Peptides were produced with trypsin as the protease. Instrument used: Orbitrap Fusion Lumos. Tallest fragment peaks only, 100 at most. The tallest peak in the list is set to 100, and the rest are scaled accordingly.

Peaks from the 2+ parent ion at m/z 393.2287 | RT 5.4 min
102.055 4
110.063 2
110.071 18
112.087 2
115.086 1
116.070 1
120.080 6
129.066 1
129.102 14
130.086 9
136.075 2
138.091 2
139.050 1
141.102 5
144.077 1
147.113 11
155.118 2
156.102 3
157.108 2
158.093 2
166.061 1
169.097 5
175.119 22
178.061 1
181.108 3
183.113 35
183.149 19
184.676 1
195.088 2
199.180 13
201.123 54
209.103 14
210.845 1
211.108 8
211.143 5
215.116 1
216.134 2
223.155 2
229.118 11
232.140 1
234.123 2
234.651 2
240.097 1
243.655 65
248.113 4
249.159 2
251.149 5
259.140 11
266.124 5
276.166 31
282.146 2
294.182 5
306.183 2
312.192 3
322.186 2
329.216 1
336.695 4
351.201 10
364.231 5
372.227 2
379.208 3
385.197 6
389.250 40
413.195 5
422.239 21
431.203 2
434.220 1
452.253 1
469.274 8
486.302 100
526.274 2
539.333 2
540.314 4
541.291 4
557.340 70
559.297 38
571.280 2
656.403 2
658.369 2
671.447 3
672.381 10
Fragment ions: 175.119 is y1 +R; 276.166 is y2 +T; 389.250 is y3 +I; 486.302 is y4 +P; 243.655 is y4++; 557.340 is y5 +A; 656.403 is y6 +V; 229.118 is b2 +EV; 157.108 is y1-H2O; 158.093 is y1-NH3; 259.140 is y2-NH3; 372.227 is y3-NH3; 469.274 is y4-NH3; 234.651 is y4-H2O++; 539.333 is y5-H2O; 540.314 is y5-NH3; 211.108 is b2-H2O; 282.146 is b3-H2O; 102.055 is a1; 201.123 is a2; 141.102 is internal AP-CO; 169.097 is internal AP; 183.149 is internal PI-CO; 211.143 is internal PI; 294.182 is internal PIT-H2O; 312.192 is internal PIT; 112.087 is immonium R-NH3
Shortlist:
* EVAPITR, very high, 99%
PTMs: none
Molecular formula: C34H60N10O11
Calculated mass: 784.4443 Da
Observed mass: 784.443 Da